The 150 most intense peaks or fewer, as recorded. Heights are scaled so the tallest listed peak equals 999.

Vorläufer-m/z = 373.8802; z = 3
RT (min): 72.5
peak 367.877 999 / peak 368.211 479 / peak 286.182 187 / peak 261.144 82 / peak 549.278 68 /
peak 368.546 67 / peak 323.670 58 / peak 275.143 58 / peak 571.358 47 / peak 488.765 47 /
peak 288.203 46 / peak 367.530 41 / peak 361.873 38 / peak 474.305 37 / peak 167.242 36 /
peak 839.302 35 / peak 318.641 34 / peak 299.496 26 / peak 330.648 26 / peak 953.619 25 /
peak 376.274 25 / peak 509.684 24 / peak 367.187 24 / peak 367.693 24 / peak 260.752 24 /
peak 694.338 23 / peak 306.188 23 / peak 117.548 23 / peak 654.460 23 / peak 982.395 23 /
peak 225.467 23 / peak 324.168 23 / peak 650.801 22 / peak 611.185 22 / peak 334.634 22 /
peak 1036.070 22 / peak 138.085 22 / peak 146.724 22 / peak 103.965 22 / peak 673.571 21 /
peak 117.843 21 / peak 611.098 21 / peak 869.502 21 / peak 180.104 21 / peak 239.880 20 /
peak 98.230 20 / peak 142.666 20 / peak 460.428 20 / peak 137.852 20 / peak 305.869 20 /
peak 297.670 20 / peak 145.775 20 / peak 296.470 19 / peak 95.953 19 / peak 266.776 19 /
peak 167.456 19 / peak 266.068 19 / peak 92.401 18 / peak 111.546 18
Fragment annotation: 288.20: y2, 474.31: y4, 571.36: y5, 286.18: y5++, 549.28: b5, 275.14: b5++, 323.67: b6++, 367.19: b7++, 367.88: precursor-H2O+++, 368.21: precursor-H2O+++ M+1, 368.55: precursor-H2O+++ M+2
Peptide: STRGFPSVLR
ID confidence: 0.90
Lower-ranked matches: none found
Molecular formula: C49H82N16O14
Theoretical neutral mass: 1118.6196 Da
Precursor error: -0.8 ppm
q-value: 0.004
Precursor neutral mass: 1118.619 Da

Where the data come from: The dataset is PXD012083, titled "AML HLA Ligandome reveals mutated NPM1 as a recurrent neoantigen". Source species: Homo sapiens. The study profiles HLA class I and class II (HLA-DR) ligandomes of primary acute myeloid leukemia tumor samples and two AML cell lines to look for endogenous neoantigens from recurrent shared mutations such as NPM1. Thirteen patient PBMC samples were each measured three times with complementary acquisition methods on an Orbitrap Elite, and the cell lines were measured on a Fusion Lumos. Sample details: material: peripheral blood mononuclear cells; clinical group: acute myeloid leukemia; extract: HLA-bound peptides (immunoprecipitation). No enzymatic digestion preceded the measurement of these peptides. MS2 fragmentation method: CID.